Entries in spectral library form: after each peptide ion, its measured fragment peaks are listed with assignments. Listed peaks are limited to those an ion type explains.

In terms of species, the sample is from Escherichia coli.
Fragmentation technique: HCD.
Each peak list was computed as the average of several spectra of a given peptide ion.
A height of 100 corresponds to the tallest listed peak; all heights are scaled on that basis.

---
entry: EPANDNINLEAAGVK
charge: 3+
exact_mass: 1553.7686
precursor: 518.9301
mz_array: [129.1025, 130.0865, 147.1128, 199.1077, 200.1032, 209.0916, 303.2033, 374.2422, 445.2770, 509.1979, 556.3079, 574.3199, 623.2417, 641.2504, 687.4056, 784.4184, 801.4464]
intensity_array: [100, 52, 94, 17, 16, 51, 38, 35, 86, 26, 23, 67, 20, 38, 46, 24, 41]
ann: ["y1-18", "y1-17", "y1", "a2", "int. AAG", "b2-18", "y3", "y4", "y5", "b5-18", "y6-18", "y6", "b6-18", "b6", "y7", "y8-17", "y8"]
Posterior probability: 99%

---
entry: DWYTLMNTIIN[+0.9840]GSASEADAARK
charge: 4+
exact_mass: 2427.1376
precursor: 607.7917
mz_array: [201.1239, 229.1182, 237.1233, 242.0767, 247.1080, 260.0879, 265.1183, 274.1191, 284.1010, 302.1139, 445.2890, 459.7367, 465.1751, 503.2547, 531.7632, 548.2127, 560.3174, 566.2212, 580.2717, 589.2763, 631.3535, 632.3671, 636.8143, 645.8186, 661.2986, 679.3098, 760.3961, 810.3537, 847.4286, 918.4665, 1005.4954, 1007.4380, 1025.4403, 1062.5192, 1177.5465, 1290.6344]
intensity_array: [12, 11, 7, 11, 10, 9, 8, 75, 21, 59, 29, 7, 8, 12, 30, 18, 19, 8, 13, 88, 35, 9, 13, 100, 22, 10, 25, 8, 52, 20, 10, 9, 10, 19, 49, 14]
ann: ["int. IN[+0.9840]-28", "int. IN[+0.9840]", "int. YT-28", "int. N[+0.9840]GS-18", "int. YT-18", "int. N[+0.9840]GS", "int. YT", "a2", "b2-18", "b2", "y4", "y9(2+)", "b3", "y10(2+)", "y11(2+)", "b4-18", "y5", "b4", "y12-18(2+)", "y12(2+)", "y6", "y6 iso1", "y13-18(2+)", "y13(2+)", "b5-18", "b5", "y7", "b6", "y8", "y9", "y10", "b8-18", "b8", "y11", "y12", "y13"]
Posterior probability: 99%

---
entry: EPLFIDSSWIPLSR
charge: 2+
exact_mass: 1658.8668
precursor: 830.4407
mz_array: [120.0814, 173.1290, 175.1197, 183.1135, 201.1238, 227.1028, 229.1190, 245.1292, 324.2287, 358.2145, 469.2457, 472.2908, 487.2581, 582.3319, 858.4880, 945.5168, 1060.5499, 1173.6263, 1320.6958]
intensity_array: [87, 23, 34, 9, 29, 15, 10, 69, 13, 11, 28, 100, 13, 16, 18, 48, 90, 59, 29]
ann: ["imm. F", "int. LS-28", "y1", "int. LS-18", "int. LS", "b2", "int. ID", "y2-17", "int. IPL", "y3-17", "b4-18", "y4", "b4", "b5-18", "y7", "y8", "y9", "y10", "y11"]
Posterior probability: 99%

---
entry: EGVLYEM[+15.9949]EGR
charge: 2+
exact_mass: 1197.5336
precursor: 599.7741
mz_array: [102.0553, 136.0758, 175.1194, 187.0718, 232.1405, 258.1470, 268.1297, 286.1399, 361.1824, 508.2176, 573.2613, 637.2580, 736.3268, 800.3226, 849.4117, 913.4056]
intensity_array: [20, 100, 78, 55, 30, 16, 15, 51, 26, 17, 25, 57, 50, 94, 30, 46]
ann: ["a1", "imm. Y", "y1", "b2", "y2", "a3", "b3-18", "b3", "y3", "y4", "y5-64", "y5", "y6-64", "y6", "y7-64", "y7"]
Posterior probability: 99%